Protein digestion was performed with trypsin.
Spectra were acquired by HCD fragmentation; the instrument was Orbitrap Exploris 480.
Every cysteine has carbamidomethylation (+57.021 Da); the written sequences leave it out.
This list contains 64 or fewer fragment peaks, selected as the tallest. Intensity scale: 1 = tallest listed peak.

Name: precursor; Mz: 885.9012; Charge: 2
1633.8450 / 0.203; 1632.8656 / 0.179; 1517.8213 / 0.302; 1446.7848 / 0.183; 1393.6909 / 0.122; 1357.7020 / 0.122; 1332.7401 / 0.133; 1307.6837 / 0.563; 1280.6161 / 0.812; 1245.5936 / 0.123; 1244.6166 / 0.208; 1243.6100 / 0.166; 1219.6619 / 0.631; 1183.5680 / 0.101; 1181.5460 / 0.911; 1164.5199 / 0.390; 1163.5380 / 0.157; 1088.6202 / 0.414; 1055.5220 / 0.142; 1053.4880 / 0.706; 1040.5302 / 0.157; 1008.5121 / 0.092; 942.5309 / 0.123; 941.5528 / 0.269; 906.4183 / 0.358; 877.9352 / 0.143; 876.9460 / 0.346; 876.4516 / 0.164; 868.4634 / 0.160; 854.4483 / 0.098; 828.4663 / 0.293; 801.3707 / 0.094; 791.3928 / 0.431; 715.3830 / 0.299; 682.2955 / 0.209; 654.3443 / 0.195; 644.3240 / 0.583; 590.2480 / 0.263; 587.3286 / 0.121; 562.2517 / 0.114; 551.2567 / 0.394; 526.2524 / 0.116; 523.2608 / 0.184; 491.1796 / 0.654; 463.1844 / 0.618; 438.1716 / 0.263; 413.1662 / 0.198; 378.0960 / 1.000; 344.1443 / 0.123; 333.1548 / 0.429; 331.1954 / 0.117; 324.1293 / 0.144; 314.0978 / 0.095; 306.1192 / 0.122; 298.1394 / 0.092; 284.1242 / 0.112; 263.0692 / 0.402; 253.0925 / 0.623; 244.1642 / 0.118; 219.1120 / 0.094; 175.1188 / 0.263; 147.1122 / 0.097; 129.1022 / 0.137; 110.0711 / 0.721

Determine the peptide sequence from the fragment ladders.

In neutral form, the 2+ precursor at m/z 885.9012 has a mass of 1769.788 Da.

Reading the y ions from the C-terminus, with water plus a proton (19.018) as the start:
y1 147.1122: +128.0944 = K
y2 244.1642: +97.0520 = P
y3 331.1954: +87.0312 = S
y ion 644.3240: +313.1286 = a gap of unknown composition
y ion 791.3928: +147.0688 = F
y ion 906.4183: +115.0255 = D
y ion 1053.4880: +147.0697 = F
y ion 1181.5460: +128.0580 = Q
y ion 1280.6161: +99.0701 = V
y ion 1393.6909: +113.0748 = L/I
Last y -> MH+ (whole peptide): 377.10 = a gap of unknown composition

Starting from a proton (1.007), the b series reads from the N-terminus:
b2 263.0692: +262.0619 = a mass that would fit D + M(+15.99), or M + M
b3 378.0960: +115.0268 = D
b4 491.1796: +113.0836 = L/I
b5 590.2480: +99.0684 = V

Reading, N- to C-terminus: <262.0619>DLVQFDF<313.1286>SPK (unresolved stretches are given as masses). I and L are not distinguished.

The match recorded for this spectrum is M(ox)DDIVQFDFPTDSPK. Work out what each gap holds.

M(ox)D accounts for the 262.0619 gap (calc. 262.062).
PTD accounts for the 313.1286 gap (calc. 313.127).
Peptide mass: 1769.782 Da (calculated).

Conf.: almost certain, 99%
Matched peaks: 147.1122 [y1] | 244.1642 [y2] | 331.1954 [y3] | 644.3240 [y6] | 791.3928 [y7] | 906.4183 [y8] | 1053.4880 [y9] | 1181.5460 [y10] | 1280.6161 [y11] | 1393.6909 [y12] | 263.0692 [b2] | 378.0960 [b3] | 491.1796 [b4] | 590.2480 [b5] | 129.1022 [y1-H2O] | 1163.5380 [y10-H2O] | 1164.5199 [y10-NH3] | 314.0978 [b3-CH4SO] | 526.2524 [b5-CH4SO] | 801.3707 [b7-CH4SO] | 463.1844 [a4] | 562.2517 [a5] | 344.1443 [DDI internal]
Likely co-fragmented peptide: HDANIMFLIQQANVR (2+, m/z 885.46): 175.1188 [y1] | 253.0925 [b2] | 324.1293 [b3] | 438.1716 [b4] | 551.2567 [b5] | 587.3286 [y5] | 682.2955 [b6] | 715.3830 [y6] | 828.4663 [y7] | 941.5528 [y8] | 1088.6202 [y9] | 1219.6619 [y10] | 1332.7401 [y11] | 1446.7848 [y12] | 1517.8213 [y13]